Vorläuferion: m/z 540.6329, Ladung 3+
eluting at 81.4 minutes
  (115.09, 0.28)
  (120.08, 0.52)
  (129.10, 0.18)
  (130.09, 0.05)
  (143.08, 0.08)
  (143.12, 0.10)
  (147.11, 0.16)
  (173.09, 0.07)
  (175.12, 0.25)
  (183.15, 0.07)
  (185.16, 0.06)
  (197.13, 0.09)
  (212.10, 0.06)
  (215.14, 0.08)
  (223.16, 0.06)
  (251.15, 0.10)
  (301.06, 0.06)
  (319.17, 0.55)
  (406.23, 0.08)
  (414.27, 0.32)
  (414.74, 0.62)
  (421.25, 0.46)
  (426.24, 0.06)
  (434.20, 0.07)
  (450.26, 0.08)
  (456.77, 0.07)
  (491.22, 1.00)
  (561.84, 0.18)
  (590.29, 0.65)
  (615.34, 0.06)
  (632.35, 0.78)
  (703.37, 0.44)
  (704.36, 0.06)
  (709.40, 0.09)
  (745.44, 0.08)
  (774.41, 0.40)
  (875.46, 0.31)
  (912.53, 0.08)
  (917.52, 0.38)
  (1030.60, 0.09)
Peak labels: y1 175.12, y3 319.17, y4 434.20, y5 491.22, y6 590.29, y7 703.37, y8 774.41, y9 875.46, b2 251.15, b4 421.25, b6 632.35, b7 745.44, b9 917.52, b10 1030.60, b8-H2O++ 414.74, b9-H2O++ 450.26, a2 223.16, int TA 173.09, int IT-H2O 197.13, int PN 212.10, int IT 215.14, int PNIT 426.24
Putative peptide: HLGLPNITALVGDGSR, probability 99%
Modified residues: none; Molecular formula: C70H118N22O22; Calculated mass: 1618.8791 Da; Error: -1.4 ppm; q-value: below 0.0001; From protein: Protein-L-isoaspartate O-methyltransferase (pcm, A1B5M0); Position in protein: 124-139; Protein's organism: Paracoccus denitrificans

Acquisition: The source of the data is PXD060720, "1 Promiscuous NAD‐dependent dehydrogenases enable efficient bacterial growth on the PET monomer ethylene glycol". The sample was obtained from Paracoccus denitrificans SD1. The sample: material: cells. The sample was digested using trypsin. Recorded with HCD fragmentation (instrument: Orbitrap Exploris 480).